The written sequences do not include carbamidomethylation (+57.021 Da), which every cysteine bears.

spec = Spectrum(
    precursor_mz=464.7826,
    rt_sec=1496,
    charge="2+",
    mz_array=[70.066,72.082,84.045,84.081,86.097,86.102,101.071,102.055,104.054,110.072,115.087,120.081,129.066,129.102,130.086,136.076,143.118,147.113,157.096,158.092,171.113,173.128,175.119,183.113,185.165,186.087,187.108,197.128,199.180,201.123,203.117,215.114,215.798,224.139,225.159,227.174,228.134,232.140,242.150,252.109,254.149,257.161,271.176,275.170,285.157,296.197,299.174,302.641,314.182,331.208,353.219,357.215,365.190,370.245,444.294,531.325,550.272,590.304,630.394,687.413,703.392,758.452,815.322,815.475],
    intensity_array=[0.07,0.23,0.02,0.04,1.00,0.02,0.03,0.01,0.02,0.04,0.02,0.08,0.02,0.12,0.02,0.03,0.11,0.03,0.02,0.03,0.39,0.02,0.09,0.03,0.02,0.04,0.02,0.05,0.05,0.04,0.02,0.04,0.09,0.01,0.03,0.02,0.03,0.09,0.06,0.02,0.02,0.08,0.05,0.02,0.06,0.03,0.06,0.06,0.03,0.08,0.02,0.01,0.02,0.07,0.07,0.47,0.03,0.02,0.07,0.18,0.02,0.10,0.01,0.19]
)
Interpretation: LGAGVSLVGR
Conf.: very high, 99%
PTMs: none | Chemical formula: C40H73N13O12 | Monoisotopic mass: 927.5502 Da | Share of listed intensity explained: 80% | Species: Echinococcus multilocularis
Labelled peaks: y1 (175.119), y2 (232.140), y3 (331.208), y4 (444.294), y5 (531.325), y6 (630.394), y7 (687.413), y8 (758.452), y9 (815.475), b2 (171.113), b3 (242.150), b4 (299.174), y1-NH3 (158.092), y2-NH3 (215.114), y3-NH3 (314.182), y5-H2O^2 (257.161), b3-H2O (224.139), a2 (143.118), a4 (271.176), internal GA-CO (101.071), internal GA (129.066), internal GV-CO (129.102), internal GV (157.096), internal SL-CO (173.128), internal SL-H2O (183.113), internal GAG (186.087), internal VS (187.108), internal SL (201.123), internal AGV (228.134), internal GAGV (285.157), internal GVSL (357.215), imm V (72.082), imm L/I (86.097)

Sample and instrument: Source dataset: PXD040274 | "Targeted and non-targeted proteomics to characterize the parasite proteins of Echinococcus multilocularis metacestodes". The sample is from Echinococcus multilocularis. The sample: material: metacestode vesicle tissue; method: nanoLC C18, Q Exactive, data-dependent label-free. Digested with trypsin. Fragmentation method: HCD.